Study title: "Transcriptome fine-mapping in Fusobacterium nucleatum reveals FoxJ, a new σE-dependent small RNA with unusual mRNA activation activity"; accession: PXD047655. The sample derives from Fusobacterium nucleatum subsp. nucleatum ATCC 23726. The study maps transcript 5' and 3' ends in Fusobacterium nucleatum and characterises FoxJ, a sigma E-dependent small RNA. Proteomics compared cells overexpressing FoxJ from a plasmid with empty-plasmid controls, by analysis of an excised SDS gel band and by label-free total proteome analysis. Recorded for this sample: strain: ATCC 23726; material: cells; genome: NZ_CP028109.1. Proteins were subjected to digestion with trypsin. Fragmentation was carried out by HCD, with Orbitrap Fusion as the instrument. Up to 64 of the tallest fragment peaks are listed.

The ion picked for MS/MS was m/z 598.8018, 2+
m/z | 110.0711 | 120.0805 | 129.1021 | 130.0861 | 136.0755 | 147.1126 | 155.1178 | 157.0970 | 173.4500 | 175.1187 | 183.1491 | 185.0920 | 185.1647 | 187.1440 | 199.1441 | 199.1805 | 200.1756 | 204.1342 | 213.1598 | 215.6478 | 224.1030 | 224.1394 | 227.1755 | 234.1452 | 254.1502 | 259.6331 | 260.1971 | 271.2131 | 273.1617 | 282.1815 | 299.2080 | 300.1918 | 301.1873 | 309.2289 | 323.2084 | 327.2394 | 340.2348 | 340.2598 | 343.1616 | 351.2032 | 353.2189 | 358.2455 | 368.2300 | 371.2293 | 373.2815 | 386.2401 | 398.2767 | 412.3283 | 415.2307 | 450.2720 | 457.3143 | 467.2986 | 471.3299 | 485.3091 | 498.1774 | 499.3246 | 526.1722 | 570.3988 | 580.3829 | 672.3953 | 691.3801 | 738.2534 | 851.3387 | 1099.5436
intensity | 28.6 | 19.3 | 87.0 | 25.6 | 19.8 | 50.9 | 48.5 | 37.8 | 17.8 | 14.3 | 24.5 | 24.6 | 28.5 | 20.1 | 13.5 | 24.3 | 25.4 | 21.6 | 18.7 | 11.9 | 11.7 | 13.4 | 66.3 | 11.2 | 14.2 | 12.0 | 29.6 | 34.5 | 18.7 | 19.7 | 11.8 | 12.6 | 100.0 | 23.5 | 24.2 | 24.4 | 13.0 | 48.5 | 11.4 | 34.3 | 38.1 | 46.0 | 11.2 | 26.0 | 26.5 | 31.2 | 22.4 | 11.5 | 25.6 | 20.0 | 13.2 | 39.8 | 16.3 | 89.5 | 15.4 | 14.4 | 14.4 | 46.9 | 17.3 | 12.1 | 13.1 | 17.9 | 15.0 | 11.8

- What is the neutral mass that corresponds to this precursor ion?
  1195.589 Da, i.e. (m/z − 1.00728) × 2.

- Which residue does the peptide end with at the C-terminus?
  Lysine [K].

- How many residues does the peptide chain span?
  Residue count: 11.

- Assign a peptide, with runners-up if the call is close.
  PSGTYYLNPGK
How sure: 0.99

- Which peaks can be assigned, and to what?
  129.10	y1-H2O
130.09	y1-NH3
136.08	imm(Y)
147.11	y1
157.10	a2
185.09	b2
204.13	y2
224.10	b3-H2O
301.19	y3
343.16	b4
415.23	y4
691.38	y6
1099.54	y10

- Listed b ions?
  b2 and b4.

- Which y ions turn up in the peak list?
  y1, y2, y3, y4, y6 and y10.

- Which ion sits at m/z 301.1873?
  The peak at m/z 301.1873 is y3: the last 3 residues (PGK), charge 1+.